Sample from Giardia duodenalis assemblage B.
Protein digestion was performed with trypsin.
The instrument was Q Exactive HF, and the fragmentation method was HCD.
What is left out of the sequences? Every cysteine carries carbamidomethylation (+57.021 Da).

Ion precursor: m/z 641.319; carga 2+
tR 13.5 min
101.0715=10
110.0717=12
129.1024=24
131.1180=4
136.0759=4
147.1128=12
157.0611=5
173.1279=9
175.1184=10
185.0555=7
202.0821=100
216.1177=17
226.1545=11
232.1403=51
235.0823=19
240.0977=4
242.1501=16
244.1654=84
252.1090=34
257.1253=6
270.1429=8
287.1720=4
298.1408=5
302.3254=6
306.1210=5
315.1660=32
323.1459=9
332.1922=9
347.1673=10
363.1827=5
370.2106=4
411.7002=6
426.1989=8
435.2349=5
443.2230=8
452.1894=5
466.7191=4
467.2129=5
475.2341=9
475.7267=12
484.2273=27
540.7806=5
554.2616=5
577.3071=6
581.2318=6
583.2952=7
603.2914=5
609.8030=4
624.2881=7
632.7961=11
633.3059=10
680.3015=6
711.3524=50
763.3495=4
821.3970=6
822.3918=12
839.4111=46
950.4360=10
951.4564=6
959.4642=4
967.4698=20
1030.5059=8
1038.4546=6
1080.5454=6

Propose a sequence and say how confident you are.
- SNLQQAGVHDGR [99%]

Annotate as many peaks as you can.
y_1+ = 175.1184; y_2+ = 232.1403; y_3+ = 347.1673; y_4+ = 484.2273; y_5+ = 583.2952; y_7+ = 711.3524; y_8+ = 839.4111; y_9+ = 967.4698; y_10+ = 1080.5454; y_10++ = 540.7806; b_2+ = 202.0821; b_3+ = 315.1660; b_4+ = 443.2230; b_11++ = 554.2616; y_8-H2O+ = 821.3970; y_8-NH3+ = 822.3918; y_8-NH3++ = 411.7002; y_9-NH3+ = 950.4360; y_9-H2O++ = 475.2341; y_9-NH3++ = 475.7267; b_2-NH3+ = 185.0555; b_3-NH3+ = 298.1408; b_4-NH3+ = 426.1989; a_3+ = 287.1720; internal-LQ = 242.1501; internal-QQ = 257.1253; internal-LQQ = 370.2106; Q immonium = 101.0715; H immonium = 110.0717